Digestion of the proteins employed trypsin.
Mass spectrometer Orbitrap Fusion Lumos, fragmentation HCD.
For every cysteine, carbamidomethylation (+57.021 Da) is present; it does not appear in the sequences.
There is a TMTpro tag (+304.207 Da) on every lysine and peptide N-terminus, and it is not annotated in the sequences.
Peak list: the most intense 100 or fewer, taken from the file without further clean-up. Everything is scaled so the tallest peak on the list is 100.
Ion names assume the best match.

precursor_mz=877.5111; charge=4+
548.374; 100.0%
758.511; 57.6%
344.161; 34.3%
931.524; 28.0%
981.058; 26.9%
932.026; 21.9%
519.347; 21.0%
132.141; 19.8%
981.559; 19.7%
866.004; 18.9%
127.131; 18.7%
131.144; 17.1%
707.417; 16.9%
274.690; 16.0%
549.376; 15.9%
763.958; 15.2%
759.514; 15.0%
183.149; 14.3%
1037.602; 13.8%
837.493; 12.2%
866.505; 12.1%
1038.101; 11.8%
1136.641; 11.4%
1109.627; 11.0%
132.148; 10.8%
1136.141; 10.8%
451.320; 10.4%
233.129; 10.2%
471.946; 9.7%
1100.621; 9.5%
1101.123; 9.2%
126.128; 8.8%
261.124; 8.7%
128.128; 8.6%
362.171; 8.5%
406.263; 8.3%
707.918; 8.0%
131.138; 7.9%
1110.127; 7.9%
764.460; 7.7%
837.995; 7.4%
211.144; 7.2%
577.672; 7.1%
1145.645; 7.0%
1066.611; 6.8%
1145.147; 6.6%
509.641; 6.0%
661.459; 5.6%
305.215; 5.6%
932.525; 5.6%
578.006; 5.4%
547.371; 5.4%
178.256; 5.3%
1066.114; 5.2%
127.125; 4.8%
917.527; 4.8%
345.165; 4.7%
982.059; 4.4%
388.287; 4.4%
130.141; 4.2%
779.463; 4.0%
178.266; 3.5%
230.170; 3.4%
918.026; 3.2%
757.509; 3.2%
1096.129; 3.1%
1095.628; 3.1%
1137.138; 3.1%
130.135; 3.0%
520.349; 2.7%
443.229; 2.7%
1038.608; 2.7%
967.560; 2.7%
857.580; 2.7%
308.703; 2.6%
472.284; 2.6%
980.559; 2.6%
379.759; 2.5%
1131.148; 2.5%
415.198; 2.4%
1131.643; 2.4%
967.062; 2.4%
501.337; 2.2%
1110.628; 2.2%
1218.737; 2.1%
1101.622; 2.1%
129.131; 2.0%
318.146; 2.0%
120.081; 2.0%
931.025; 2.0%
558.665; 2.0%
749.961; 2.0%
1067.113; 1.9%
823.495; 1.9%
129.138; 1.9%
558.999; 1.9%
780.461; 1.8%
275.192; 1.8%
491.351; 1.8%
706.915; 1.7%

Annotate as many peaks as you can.
F immonium: 120.081
reporter ion: 126.128
reporter ion: 127.125
reporter ion: 127.131
reporter ion: 128.128
reporter ion: 129.131
reporter ion: 129.138
reporter ion: 130.135
reporter ion: 130.141
reporter ion: 131.138
reporter ion: 131.144
reporter ion: 132.141
reporter ion: 132.148
int IP-CO: 183.149
int IP: 211.144
int PY-CO: 233.129
int PY: 261.124
y2 2+: 274.690
y2 2+ 13C: 275.192
intact tag: 305.215
int PYT-H2O: 344.161
int PYT-H2O 13C: 345.165
int PYT: 362.171
y4 2+: 379.759
b1: 406.263
y1: 451.320
a2: 491.351
b2-H2O: 501.337
b2: 519.347
b2 13C: 520.349
y2: 548.374
y2 13C: 549.376
y3: 661.459
b7 2+: 707.417
b7 2+ 13C: 707.918
y4: 758.511
y4 13C: 759.514
b8 2+: 763.958
b8 2+ 13C: 764.460
b4: 779.463
b4 13C: 780.461
y13 2+: 823.495
b9 2+: 837.493
b9 2+ 13C: 837.995
y5: 857.580
b10 2+: 866.004
b10 2+ 13C: 866.505
y15 2+: 917.527
y15 2+ 13C: 918.026
b11 2+: 931.524
b11 2+ 13C: 932.026
b11 2+ 13C2: 932.525
b12 2+: 981.058
b12 2+ 13C: 981.559
b12 2+ 13C2: 982.059
b13 2+: 1037.602
b13 2+ 13C: 1038.101
b13 2+ 13C2: 1038.608
b14 2+: 1066.114
b14 2+ 13C: 1066.611
b14 2+ 13C2: 1067.113
b15-H2O 2+: 1100.621
b15-H2O 2+ 13C: 1101.123
b15-H2O 2+ 13C2: 1101.622
b15 2+: 1109.627
b15 2+ 13C: 1110.127
b15 2+ 13C2: 1110.628
b16-H2O 2+: 1136.141
b16-H2O 2+ 13C: 1136.641
b16-H2O 2+ 13C2: 1137.138
b16 2+: 1145.147
b16 2+ 13C: 1145.645
y8: 1218.737

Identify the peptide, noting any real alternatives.
- TIPYSDKLFGMVLGSAPYTVPLPK - very strong, 99%

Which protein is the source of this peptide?
MICOS complex subunit Mic60 (Immt, Q8CAQ8), residues 78 to 101.

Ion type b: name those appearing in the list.
b1, b2, b4, b7, b8, b9, b10, b11, b12, b13, b14, b15 and b16.

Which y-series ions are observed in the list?
y1, y2, y3, y4, y5, y8, y13 and y15.

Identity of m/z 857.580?
You are looking at y5 at m/z 857.580, which corresponds to the last 5 residues (VPLPK), charge 1+.